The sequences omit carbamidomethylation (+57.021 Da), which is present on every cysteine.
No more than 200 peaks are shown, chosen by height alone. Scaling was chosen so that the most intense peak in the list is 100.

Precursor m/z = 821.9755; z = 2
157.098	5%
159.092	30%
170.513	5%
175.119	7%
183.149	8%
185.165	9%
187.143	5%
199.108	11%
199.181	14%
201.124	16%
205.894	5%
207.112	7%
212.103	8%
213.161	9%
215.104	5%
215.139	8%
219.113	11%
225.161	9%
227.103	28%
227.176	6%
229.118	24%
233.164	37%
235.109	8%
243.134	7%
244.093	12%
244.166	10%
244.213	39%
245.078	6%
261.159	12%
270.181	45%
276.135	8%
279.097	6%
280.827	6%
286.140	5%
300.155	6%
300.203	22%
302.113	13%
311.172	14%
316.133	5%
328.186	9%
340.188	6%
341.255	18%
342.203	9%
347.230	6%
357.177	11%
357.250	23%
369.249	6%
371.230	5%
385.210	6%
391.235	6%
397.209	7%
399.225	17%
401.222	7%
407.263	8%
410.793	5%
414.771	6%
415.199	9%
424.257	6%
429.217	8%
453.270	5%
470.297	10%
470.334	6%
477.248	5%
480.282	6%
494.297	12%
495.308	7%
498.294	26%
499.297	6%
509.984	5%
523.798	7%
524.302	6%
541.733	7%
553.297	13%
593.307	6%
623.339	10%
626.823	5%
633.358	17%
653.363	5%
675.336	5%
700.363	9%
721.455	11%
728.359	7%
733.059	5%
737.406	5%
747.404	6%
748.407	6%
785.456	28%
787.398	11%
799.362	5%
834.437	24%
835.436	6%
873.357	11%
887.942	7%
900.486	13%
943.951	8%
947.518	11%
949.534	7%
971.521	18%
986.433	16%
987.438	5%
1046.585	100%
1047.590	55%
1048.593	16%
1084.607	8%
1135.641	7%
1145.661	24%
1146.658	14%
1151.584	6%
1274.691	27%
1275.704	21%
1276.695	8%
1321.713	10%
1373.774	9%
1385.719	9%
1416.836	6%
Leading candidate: VGLVEVPNVIEFSLK - 99%
Modified residues: none
Chemical formula: C77H127N17O22
Calculated monoisotopic mass: 1641.9342 Da
Precursor mass error: +1.4 ppm
Bonds covered: 9 of 14
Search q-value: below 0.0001
Source protein: Eukaryotic translation initiation factor 4 gamma, putative (EHI_044930, C4LTB2)
Observed mass: 1641.936 Da
Residues the ladder does not order: V1-G2, N8-I10, S13-K15
Fragment assignments: 347.23: y3 | 494.30: y4 | 623.34: y5 | 949.53: y8 | 1046.59: y9 | 523.80: y9^2+ | 1145.66: y10 | 1274.69: y11 | 1373.77: y12 | 157.10: b2 | 270.18: b3 | 369.25: b4 | 498.29: b5 | 480.28: b5-H2O | 341.26: a4 | 470.30: a5 | 311.17: int VPN | 328.19: int VEV | 342.20: int LVE | 399.23: int GLVE | 424.26: int PNVI | 553.30: int PNVIE | 700.36: int PNVIEF | 499.30: b5 M+1 | 524.30: y9^2+ M+1 | 1047.59: y9 M+1 | 1048.59: y9 M+2 | 1146.66: y10 M+1 | 1275.70: y11 M+1

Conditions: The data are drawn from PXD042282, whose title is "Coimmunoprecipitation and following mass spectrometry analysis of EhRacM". The sample was taken from Entamoeba histolytica HM-1:IMSS. Digest: trypsin. Spectra from Orbitrap Fusion Lumos.